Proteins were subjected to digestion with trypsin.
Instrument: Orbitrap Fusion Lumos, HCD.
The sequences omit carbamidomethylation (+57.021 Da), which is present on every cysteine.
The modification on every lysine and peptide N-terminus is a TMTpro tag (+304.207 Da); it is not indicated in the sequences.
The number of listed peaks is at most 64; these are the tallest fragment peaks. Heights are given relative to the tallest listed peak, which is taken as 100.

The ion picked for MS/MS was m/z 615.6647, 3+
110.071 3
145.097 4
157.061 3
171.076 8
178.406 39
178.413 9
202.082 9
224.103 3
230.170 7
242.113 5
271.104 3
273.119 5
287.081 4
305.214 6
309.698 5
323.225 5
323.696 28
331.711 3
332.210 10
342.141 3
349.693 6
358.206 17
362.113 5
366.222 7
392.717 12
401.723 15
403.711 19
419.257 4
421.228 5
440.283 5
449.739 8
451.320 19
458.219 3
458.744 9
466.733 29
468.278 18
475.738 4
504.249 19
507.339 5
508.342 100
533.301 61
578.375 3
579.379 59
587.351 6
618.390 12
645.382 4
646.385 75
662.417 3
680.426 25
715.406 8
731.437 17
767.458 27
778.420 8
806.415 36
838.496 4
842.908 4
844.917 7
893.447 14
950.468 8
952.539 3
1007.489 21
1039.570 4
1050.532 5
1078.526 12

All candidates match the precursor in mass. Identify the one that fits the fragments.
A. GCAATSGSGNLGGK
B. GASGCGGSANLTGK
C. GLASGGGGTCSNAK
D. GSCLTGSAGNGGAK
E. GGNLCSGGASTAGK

E, that is, GGNLCSGGASTAGK. Ion matches (b and y): 2 for A, 2 for B, 1 for C, 2 for D and 16 for E.

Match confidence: high
Explained peaks:
508.342	y2
646.385	b4
533.301	b3
579.379	y3
806.415	b5
767.458	y5
680.426	y4
1007.489	b8
451.320	y1
893.447	b6
618.390	a4
1078.526	b9
202.082	internal-SGG
778.420	a5
950.468	b7
305.214	cleaved tag
273.119	internal-SGGA
1050.532	a9
362.113	internal-CSGG
838.496	y6
419.257	b2
1039.570	y9
331.711	y4-H2O++
952.539	y8
662.417	y4-H2O